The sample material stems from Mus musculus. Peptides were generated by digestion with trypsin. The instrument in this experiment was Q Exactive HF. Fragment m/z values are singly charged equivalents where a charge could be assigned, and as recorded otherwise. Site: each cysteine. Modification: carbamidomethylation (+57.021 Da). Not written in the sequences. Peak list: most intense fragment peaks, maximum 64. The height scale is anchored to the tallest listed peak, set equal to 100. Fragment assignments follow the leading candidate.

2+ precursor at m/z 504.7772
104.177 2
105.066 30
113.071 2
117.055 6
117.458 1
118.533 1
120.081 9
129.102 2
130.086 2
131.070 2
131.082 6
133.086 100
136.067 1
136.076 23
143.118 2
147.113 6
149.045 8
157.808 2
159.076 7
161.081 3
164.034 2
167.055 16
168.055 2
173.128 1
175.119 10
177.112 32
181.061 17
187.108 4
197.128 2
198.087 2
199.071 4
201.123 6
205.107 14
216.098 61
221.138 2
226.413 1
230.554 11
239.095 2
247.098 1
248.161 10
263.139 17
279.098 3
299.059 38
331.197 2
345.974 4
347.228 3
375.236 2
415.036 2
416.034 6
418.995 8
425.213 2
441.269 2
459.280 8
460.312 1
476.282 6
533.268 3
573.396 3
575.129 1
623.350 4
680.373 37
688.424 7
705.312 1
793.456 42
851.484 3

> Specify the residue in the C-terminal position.
Arginine, written R.

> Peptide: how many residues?
It has 9 residues.

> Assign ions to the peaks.
imm. F (120.081) | y1 (175.119) | b2-H2O (198.087) | b2-NH3 (199.071) | b2 (216.098) | y3 (375.236) | y4 (476.282) | b5 (533.268) | y5 (623.350) | y6 (680.373) | y7 (793.456)

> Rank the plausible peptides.
SQLGFTSIR
Certainty: very high
Alternative assignments: none in contention